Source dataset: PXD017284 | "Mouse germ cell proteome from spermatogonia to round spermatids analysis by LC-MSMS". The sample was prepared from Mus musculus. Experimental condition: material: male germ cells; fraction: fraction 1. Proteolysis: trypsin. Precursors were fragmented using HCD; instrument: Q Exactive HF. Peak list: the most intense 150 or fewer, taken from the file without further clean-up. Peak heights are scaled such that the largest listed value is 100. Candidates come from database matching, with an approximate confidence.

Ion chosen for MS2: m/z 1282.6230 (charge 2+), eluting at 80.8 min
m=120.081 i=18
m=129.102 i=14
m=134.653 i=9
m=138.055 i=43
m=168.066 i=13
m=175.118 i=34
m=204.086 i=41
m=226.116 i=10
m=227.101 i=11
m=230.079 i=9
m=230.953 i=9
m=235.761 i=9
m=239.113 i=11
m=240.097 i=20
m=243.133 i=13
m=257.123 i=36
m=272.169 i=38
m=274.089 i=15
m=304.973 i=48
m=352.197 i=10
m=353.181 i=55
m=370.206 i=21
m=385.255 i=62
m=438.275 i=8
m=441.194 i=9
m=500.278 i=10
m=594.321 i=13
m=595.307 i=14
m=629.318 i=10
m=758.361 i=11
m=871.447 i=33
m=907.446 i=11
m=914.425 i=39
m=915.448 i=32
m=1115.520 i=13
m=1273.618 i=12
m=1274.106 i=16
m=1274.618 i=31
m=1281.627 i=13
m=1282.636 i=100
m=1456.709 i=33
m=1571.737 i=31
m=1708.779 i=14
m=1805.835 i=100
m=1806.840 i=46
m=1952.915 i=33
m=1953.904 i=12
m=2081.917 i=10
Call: QQLLEFPHDLEVEDLEEDIPR
Match confidence: 99%
Alternative assignments: none close
Elemental formula: C113H174N28O40; Mass error: -5.0 ppm; Share of listed intensity explained: 58%; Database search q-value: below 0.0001; From protein: Zinc finger protein neuro-d4 (Dpf1, Q9QX66); Residues: 144-164; Species: Mus musculus; Precursor neutral mass: 2563.231 Da
Ion assignments: 120.081 imm(F), 175.118 y1, 239.113 b2-18, 240.097 b2-17, 243.133 internal-LE, 257.123 b2, 272.169 y2, 352.197 b3-18, 353.181 b3-17, 370.206 b3, 385.255 y3, 500.278 y4, 594.321 b5-18, 595.307 b5-17, 629.318 y5, 758.361 y6, 871.447 y7, 1115.520 y9, 1273.618 p-18(2+), 1456.709 y12, 1571.737 y13, 1708.779 y14, 1805.835 y15, 1806.840 y15 M+1, 1952.915 y16, 1953.904 y16 M+1